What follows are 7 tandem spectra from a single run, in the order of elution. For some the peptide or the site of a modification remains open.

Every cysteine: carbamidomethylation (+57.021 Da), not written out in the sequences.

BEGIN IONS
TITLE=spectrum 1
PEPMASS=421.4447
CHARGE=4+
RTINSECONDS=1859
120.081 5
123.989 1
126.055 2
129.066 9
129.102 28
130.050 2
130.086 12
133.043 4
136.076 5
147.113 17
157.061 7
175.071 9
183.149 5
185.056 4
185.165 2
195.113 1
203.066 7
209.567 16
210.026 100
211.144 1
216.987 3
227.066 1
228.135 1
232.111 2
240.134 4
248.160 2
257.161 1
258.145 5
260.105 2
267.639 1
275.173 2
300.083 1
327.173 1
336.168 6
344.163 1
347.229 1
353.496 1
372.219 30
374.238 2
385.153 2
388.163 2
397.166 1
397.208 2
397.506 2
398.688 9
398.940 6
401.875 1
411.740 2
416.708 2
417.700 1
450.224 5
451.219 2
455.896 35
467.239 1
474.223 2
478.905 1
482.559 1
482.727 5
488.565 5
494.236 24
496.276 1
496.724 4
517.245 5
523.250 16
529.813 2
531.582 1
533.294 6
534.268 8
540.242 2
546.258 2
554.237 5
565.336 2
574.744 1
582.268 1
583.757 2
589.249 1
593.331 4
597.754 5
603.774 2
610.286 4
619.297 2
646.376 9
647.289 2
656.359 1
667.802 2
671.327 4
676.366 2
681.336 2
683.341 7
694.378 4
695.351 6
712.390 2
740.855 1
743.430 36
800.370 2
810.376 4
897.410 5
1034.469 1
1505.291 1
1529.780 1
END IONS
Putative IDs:
- N[Deamidated]SN[Deamidated]YRFVEHCVQK (secure)
Precursor mass error: -1.3 ppm
Bond coverage: 10 of 12
Neutral mass: 1681.750 Da
Assigned peaks:
* 120.081 = imm F
* 129.102 = y1-H2O+
* 130.086 = y1-NH3+
* 133.043 = imm C(cam)
* 136.076 = imm Y
* 147.113 = y1+
* 175.071 = a2+
* 185.056 = b2-H2O+
* 203.066 = b2+
* 257.161 = y2-H2O+
* 258.145 = y2-NH3+
* 267.639 = y4++
* 275.173 = y2+
* 300.083 = b3-H2O+
* 336.168 = y5++
* 374.238 = y3+
* 388.163 = internal CVQ
* 397.166 = internal HCV
* 450.224 = y7++
* 455.896 = y10+++
* 467.239 = internal YRF
* 494.236 = y11+++
* 517.245 = y4-NH3+
* 523.250 = y12+++
* 534.268 = y4+
* 582.268 = internal N[Deamidated]YRF
* 671.327 = y5+
* 683.341 = y10++
* 740.855 = y11++
* 800.370 = y6+

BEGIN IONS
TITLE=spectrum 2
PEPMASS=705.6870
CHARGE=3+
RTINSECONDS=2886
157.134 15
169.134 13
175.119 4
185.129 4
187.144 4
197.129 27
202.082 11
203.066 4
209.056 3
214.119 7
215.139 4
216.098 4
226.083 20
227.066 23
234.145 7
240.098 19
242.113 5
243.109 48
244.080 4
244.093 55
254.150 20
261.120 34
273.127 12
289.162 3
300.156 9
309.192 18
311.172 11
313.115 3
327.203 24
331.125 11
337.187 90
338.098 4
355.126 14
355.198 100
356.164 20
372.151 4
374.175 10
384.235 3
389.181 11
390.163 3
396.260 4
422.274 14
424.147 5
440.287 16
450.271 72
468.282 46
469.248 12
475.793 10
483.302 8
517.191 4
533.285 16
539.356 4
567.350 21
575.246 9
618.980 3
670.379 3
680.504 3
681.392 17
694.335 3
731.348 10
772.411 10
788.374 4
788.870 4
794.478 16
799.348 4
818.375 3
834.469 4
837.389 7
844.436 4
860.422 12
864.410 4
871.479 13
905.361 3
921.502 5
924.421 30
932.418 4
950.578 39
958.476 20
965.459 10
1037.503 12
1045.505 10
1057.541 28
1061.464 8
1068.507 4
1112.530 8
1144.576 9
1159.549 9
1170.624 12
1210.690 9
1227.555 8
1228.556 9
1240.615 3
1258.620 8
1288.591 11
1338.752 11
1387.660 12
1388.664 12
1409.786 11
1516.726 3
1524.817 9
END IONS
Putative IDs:
- [Delta:H(2)C(2)]-LGGTIVNIRPYQADSNEQN (probable)
Precursor mass error: -0.0 ppm
Bond coverage: 14 of 18
Neutral mass: 2114.039 Da
Assigned peaks:
* 169.134 = a2+
* 187.144 = internal TI-CO
* 197.129 = b2+
* 202.082 = internal SN
* 203.066 = internal DS
* 214.119 = internal VN
* 215.139 = internal TI
* 216.098 = internal GGT
* 243.109 = y2-H2O+
* 244.093 = y2-NH3+
* 254.150 = b3+
* 261.120 = y2+
* 313.115 = internal SNE-H2O
* 327.203 = a4+
* 331.125 = internal SNE
* 337.187 = b4-H2O+
* 355.198 = b4+
* 372.151 = y3-H2O+
* 384.235 = internal NIR
* 389.181 = internal PYQ
* 390.163 = y3+
* 440.287 = a5+
* 450.271 = b5-H2O+
* 468.282 = b5+
* 475.793 = b9++
* 483.302 = internal VNIR
* 539.356 = a6+
* 567.350 = b6+
* 575.246 = internal PYQAD
* 681.392 = b7+
* 794.478 = b8+
* 905.361 = y8+
* 950.578 = b9+
* 1210.690 = b11+
* 1338.752 = b12+
* 1409.786 = b13+
* 1524.817 = b14+

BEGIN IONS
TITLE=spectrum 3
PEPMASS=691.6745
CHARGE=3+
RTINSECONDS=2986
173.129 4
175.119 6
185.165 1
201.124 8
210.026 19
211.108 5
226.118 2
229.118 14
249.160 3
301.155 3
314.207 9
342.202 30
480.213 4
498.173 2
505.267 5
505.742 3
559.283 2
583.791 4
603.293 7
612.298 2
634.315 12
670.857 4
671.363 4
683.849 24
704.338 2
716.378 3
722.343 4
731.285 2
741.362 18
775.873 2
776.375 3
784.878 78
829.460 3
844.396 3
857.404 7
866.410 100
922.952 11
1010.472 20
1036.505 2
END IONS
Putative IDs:
- SDDPQSTPPAM[Oxidation]VLLPEAMR as its M+2 isotope (favoured)
Neutral mass: 2072.002 Da (M+2 peak)
Assigned peaks:
* 175.119 = y1+
* 603.293 = y5+
* 670.857 = y12++
* 671.363 = y12++ isotope
* 716.378 = y6+
* 731.285 = b7+
* 829.460 = y7+

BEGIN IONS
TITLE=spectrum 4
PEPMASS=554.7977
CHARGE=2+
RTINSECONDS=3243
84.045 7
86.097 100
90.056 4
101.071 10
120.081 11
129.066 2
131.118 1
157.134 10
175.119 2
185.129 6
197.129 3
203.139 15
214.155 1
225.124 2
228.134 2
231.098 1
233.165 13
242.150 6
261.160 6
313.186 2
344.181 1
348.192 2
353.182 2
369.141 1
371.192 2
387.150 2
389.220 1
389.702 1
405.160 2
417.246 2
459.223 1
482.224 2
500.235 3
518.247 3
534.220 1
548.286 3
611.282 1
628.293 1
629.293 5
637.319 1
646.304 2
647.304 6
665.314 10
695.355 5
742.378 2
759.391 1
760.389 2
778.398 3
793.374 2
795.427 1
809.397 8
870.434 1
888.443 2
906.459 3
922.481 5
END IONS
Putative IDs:
- FLSSTELQIA (secure)
Precursor mass error: -0.3 ppm
Bond coverage: 6 of 9
Neutral mass: 1107.581 Da
Assigned peaks:
* 84.045 = imm E-H2O
* 86.097 = imm L/I
* 90.056 = y1+
* 101.071 = imm Q
* 120.081 = imm F
* 185.129 = y2-H2O+
* 203.139 = y2+
* 214.155 = internal LQ-CO
* 231.098 = internal TE
* 233.165 = a2+
* 242.150 = internal LQ
* 261.160 = b2+
* 313.186 = y3-H2O+
* 344.181 = internal TEL
* 348.192 = b3+
* 353.182 = internal ELQ-H2O
* 371.192 = internal ELQ
* 405.160 = internal SSTE
* 637.319 = a6+
* 647.304 = b6-H2O+
* 665.314 = b6+
* 760.389 = b7-H2O+
* 778.398 = b7+
* 888.443 = b8-H2O+
* 906.459 = b8+

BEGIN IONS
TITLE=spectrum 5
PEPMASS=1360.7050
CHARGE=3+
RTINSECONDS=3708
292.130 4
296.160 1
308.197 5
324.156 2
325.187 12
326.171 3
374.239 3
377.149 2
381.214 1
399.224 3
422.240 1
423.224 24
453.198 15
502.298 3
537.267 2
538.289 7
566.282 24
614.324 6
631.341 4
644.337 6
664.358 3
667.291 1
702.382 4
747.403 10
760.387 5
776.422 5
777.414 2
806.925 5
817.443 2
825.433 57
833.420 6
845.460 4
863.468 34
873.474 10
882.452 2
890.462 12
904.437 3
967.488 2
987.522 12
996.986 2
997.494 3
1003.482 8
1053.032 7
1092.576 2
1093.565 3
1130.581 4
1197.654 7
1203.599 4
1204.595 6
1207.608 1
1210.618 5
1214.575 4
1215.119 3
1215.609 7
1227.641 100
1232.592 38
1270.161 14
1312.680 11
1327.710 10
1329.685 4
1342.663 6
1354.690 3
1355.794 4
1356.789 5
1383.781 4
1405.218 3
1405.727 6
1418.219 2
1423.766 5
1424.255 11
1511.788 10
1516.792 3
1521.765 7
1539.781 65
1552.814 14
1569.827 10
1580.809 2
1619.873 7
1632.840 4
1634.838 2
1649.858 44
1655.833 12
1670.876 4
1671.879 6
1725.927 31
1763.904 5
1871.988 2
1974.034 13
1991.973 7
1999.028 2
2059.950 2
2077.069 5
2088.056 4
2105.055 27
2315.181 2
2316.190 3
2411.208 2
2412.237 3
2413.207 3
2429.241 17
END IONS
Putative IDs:
- ESLASRPFDTQPPLPPEEIPLNPPLDPPTVMAEQLNK as its M+2 isotope (probable)
Bond coverage: 17 of 36
Neutral mass: 4079.093 Da (M+2 peak)
Assigned peaks:
* 296.160 = internal PPT
* 308.197 = internal PPL
* 324.156 = internal PPE
* 325.187 = internal PLN
* 326.171 = internal PLD
* 374.239 = y3+
* 422.240 = internal PLNP
* 423.224 = internal PPLD
* 453.198 = internal PPEE
* 502.298 = y4+
* 566.282 = internal PPEEI
* 614.324 = y11++
* 631.341 = y5+
* 644.337 = b6+
* 702.382 = y6+
* 825.433 = y15++
* 833.420 = y7+
* 882.452 = y16++
* 987.522 = y18++
* 1003.482 = b9+
* 1053.032 = b19++
* 1130.581 = y10+
* 1204.595 = a11+
* 1210.618 = y11-NH3+
* 1214.575 = b11-H2O+
* 1215.119 = b22++
* 1227.641 = y11+
* 1232.592 = b11+
* 1270.161 = y23++
* 1342.663 = y12+
* 1423.766 = y26++
* 1424.255 = y26++ isotope
* 1511.788 = a14+
* 1521.765 = b14-H2O+
* 1539.781 = b14+
* 1552.814 = y14+
* 1632.840 = y15-NH3+
* 1649.858 = y15+
* 1763.904 = y16+
* 1974.034 = y18+
* 1991.973 = b18+
* 2077.069 = a19+
* 2105.055 = b19+
* 2315.181 = b21+
* 2316.190 = b21+ isotope
* 2411.208 = b22-H2O+
* 2429.241 = b22+

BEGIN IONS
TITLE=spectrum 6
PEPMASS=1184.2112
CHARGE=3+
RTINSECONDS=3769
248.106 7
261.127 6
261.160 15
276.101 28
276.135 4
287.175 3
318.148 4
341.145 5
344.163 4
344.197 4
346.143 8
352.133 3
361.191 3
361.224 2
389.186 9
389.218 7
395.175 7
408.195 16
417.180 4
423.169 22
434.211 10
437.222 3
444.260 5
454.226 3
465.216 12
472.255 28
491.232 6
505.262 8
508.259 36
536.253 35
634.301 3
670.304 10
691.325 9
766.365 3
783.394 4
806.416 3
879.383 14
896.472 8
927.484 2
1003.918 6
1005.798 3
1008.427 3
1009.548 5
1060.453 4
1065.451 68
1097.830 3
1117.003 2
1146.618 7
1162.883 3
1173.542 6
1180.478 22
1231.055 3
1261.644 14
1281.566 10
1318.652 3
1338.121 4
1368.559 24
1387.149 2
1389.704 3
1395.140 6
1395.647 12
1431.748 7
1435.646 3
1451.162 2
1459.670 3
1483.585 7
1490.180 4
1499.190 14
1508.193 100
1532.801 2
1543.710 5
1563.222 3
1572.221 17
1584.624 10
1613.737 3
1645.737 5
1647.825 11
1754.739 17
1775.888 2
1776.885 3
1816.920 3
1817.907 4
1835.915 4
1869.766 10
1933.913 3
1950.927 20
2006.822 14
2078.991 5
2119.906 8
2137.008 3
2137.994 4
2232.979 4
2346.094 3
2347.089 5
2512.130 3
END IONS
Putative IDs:
- FLM[Oxidation]GAPENLTDLLLHDGLTDSTN[Deamidated]GEGMGEQTEK (secure)
Precursor mass error: -0.3 ppm
Bond coverage: 24 of 32
Neutral mass: 3549.612 Da
Assigned peaks:
* 261.127 = internal LM[Oxidation]
* 261.160 = b2+
* 276.101 = internal M[Oxidation]GA
* 318.148 = internal LM[Oxidation]G
* 341.145 = internal PEN
* 344.197 = b3-CH4SO+
* 389.186 = internal LM[Oxidation]GA
* 408.195 = b3+
* 437.222 = a4+
* 454.226 = internal PENL
* 465.216 = b4+
* 472.255 = b5-CH4SO+
* 505.262 = y4+
* 508.259 = a5+
* 536.253 = b5+
* 634.301 = y5+
* 670.304 = internal PENLTD
* 691.325 = y6+
* 879.383 = y8+
* 1003.918 = y19++
* 1008.427 = y9+
* 1060.453 = y20++
* 1065.451 = y10+
* 1117.003 = y21++
* 1162.883 = parent-CH4SO+++
* 1173.542 = y22++
* 1180.478 = y11+
* 1231.055 = y23++
* 1338.121 = y25++
* 1368.559 = y13+
* 1395.140 = y26++
* 1395.647 = y26++ isotope
* 1451.162 = y27-NH3++
* 1459.670 = y27++
* 1483.585 = y14+
* 1499.190 = y28-H2O++
* 1508.193 = y28++
* 1543.710 = y29++
* 1563.222 = y30-H2O++
* 1572.221 = y30++
* 1584.624 = y15+
* 1613.737 = y31-CH4SO++
* 1645.737 = y31++
* 1754.739 = y17+
* 1869.766 = y18+
* 2006.822 = y19+
* 2119.906 = y20+
* 2232.979 = y21+
* 2346.094 = y22+
* 2347.089 = y22+ isotope

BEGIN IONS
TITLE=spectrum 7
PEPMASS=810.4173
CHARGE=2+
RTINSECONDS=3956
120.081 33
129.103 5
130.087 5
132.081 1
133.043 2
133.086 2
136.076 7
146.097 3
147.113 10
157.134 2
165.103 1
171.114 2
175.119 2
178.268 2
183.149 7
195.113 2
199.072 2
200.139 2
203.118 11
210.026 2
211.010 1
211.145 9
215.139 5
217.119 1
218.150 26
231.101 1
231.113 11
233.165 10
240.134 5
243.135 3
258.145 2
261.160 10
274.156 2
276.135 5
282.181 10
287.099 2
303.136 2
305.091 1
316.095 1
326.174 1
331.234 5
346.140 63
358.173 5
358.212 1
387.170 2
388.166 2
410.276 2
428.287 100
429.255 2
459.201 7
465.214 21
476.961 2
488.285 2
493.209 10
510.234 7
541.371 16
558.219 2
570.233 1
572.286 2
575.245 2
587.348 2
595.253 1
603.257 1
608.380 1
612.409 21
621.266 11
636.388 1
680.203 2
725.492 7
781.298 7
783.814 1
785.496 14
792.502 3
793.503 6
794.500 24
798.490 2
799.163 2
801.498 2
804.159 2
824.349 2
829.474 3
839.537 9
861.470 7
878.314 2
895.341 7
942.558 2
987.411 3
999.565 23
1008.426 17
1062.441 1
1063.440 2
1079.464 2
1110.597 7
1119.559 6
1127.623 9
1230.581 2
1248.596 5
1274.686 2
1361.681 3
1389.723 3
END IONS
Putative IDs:
- [Delta:H(2)C(2)]-FGDFQCNIALPLAK (probable)
Precursor mass error: +1.4 ppm
Bond coverage: 12 of 13
Neutral mass: 1618.820 Da
Assigned peaks:
* 120.081 = imm F
* 129.103 = y1-H2O+
* 130.087 = y1-NH3+
* 133.043 = imm C(cam)
* 146.097 = a1+
* 147.113 = y1+
* 183.149 = internal LP-CO
* 200.139 = y2-H2O+
* 203.118 = a2+
* 211.145 = internal LP
* 218.150 = y2+
* 231.113 = b2+
* 276.135 = internal FQ
* 282.181 = internal ALP
* 331.234 = y3+
* 346.140 = b3+
* 388.166 = internal CNI
* 410.276 = y4-H2O+
* 428.287 = y4+
* 459.201 = internal CNIA
* 465.214 = a4+
* 493.209 = b4+
* 541.371 = y5+
* 603.257 = b5-H2O+
* 612.409 = y6+
* 621.266 = b5+
* 725.492 = y7+
* 781.298 = b6+
* 839.537 = y8+
* 878.314 = b7-NH3+
* 895.341 = b7+
* 999.565 = y9+
* 1008.426 = b8+
* 1062.441 = b9-NH3+
* 1063.440 = b9-NH3+ isotope
* 1079.464 = b9+
* 1110.597 = y10-NH3+
* 1127.623 = y10+
* 1274.686 = y11+
* 1389.723 = y12+

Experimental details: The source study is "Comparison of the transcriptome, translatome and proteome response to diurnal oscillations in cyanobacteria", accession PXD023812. In terms of species, the sample is from Synechocystis sp. PCC 6803 substr. GT-I. Conditions of this sample: strain: PCC 6803 substrain GT-I; material: cells; medium: BG-11; setting: turbidostat photobioreactor, artificial day-night light regime, 7% CO2. The protease here was trypsin. MS/MS on Q Exactive HF, fragmentation by HCD.